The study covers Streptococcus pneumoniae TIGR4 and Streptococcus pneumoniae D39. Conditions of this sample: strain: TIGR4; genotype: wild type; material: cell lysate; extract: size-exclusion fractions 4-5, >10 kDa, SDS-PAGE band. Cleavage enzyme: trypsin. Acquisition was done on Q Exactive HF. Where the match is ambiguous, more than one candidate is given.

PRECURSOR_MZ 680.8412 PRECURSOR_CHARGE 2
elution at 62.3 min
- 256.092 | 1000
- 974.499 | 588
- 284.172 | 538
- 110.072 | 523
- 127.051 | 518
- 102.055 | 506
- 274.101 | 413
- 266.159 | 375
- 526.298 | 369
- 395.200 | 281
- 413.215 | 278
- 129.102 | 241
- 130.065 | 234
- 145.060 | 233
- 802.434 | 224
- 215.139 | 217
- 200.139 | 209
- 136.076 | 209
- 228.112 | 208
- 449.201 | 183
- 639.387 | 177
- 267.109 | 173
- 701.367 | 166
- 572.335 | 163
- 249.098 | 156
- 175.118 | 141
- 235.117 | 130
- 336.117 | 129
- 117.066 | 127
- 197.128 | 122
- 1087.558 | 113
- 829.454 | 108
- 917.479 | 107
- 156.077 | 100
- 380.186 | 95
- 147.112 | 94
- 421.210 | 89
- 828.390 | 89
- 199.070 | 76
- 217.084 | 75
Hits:
- GSEIGDYIIEHK - 99%
Modifications: none; Elemental formula: C60H93N15O21; Mass error: +0.6 ppm; Intensity explained: 79%; Bonds covered: 10 of 11; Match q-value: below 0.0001; Protein match: NADP-dependent glyceraldehyde-3-phosphate dehydrogenase (gapN, A0A0H2ZNN4); Location: 209-220; Measured neutral mass: 1359.668 Da; Residues the ladder does not order: G1-S2
Ions assigned:
256.092 b3-H2O
974.499 y8
284.172 y2
110.072 imm H
127.051 b2-H2O
102.055 imm E
274.101 b3
266.159 y2-H2O
526.298 y4
395.200 y3-H2O
413.215 y3
129.102 y1-H2O
145.060 b2
802.434 y6
136.076 imm Y
449.201 int IGDY
639.387 y5
267.109 int EH
249.098 int EH-H2O
336.117 int GDY
117.066 a2
1087.558 y9
917.479 y7
147.112 y1
199.070 int SE-H2O
217.084 int SE